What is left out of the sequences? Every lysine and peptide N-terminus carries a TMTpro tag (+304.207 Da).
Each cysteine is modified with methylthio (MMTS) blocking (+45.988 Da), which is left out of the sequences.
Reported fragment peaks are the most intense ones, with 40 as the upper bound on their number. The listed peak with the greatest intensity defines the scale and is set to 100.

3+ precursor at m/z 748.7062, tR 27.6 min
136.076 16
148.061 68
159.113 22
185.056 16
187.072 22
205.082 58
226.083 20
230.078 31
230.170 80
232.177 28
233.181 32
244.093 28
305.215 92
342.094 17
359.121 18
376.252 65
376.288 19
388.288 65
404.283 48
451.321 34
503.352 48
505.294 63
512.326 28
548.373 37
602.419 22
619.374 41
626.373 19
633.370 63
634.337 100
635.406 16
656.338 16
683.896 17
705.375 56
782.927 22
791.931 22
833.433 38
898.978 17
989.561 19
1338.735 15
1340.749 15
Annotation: y1 at 148.061, y2 at 205.082, b1 at 376.252, b2 at 505.294, b3 at 634.337, b4 at 705.375, b5 at 833.433, b6^2+ at 633.370, b7^2+ at 683.896, b9^2+ at 791.931, b11^2+ at 898.978, y2-H2O at 187.072, b9-H2O^2+ at 782.927, int(NE-H2O) at 226.083, int(DN) at 230.078, int(NE) at 244.093, int(DNE) at 359.121, tag ion at 305.215
Ranked matches:
#1 AEEAQKTESVDNEGE [very high]
Molecular formula: C80[13C]14H152N20[15N]4O38 | Theoretical neutral mass: 2243.1050 Da | Mass error: -3.7 ppm | Intensity explained: 55% | Bonds covered: 11 of 14 | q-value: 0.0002 | Protein match: High mobility group nucleosome-binding domain-containing protein 3 (HMGN3, Q15651) | Position in protein: 85-99 | Organism: Homo sapiens | Precursor neutral mass: 2243.097 Da

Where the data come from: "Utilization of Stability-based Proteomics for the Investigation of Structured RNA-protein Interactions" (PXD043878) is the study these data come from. Species of origin: Homo sapiens. Sample details: strain: LNCaP; material: nuclear lysate. For digestion, trypsin was used. These are HCD spectra acquired on Orbitrap Exploris 480.